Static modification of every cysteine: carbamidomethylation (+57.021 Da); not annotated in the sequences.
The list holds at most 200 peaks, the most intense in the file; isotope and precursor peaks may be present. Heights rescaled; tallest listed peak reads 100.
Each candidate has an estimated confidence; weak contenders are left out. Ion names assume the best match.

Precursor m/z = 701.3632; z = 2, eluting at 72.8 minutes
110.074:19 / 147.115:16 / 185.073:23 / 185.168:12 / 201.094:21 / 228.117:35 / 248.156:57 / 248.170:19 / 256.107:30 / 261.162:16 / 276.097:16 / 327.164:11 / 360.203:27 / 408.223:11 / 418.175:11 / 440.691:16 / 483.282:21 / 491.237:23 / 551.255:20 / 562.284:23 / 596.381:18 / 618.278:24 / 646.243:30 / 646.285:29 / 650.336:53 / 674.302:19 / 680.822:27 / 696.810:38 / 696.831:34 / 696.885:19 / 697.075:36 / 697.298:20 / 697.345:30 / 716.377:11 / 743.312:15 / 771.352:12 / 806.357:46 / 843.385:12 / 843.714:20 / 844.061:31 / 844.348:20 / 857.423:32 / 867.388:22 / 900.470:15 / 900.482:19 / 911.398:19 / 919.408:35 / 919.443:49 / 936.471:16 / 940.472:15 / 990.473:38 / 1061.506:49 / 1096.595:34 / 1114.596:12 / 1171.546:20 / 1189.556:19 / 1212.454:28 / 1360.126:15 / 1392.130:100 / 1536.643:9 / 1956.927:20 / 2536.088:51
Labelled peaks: 360.203 is y3 +GQR; 491.237 is y4 +M; 562.284 is y5 +A; 806.357 is y7 +DE; 919.443 is y8 +L; 990.473 is y9 +A; 1061.506 is y10 +A; 1189.556 is y11 +Q; 596.381 is b6; 674.302 is y6-NH3; 1171.546 is y11-H2O; 185.168 is a2
Best hit: LVQAALDEAMGQR [99%]
Molecular formula: C58H100N18O20S
Precursor mass error: +2.6 ppm
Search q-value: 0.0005
Protein: ATP binding cassette subfamily B MDR TAP (D915_007681, A0A4E0R4E4)
Position in protein: 1186-1198
Residues whose order the peaks leave open: L1-V2, D7-E8, G11-R13

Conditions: Origin (species): Fasciola hepatica. Conditions of this sample: material: extracellular vesicles from excretory-secretory products; time: adult stage, 5 h culture; extract: gravity flow dialysis isolation. Proteins were cut into peptides with trypsin.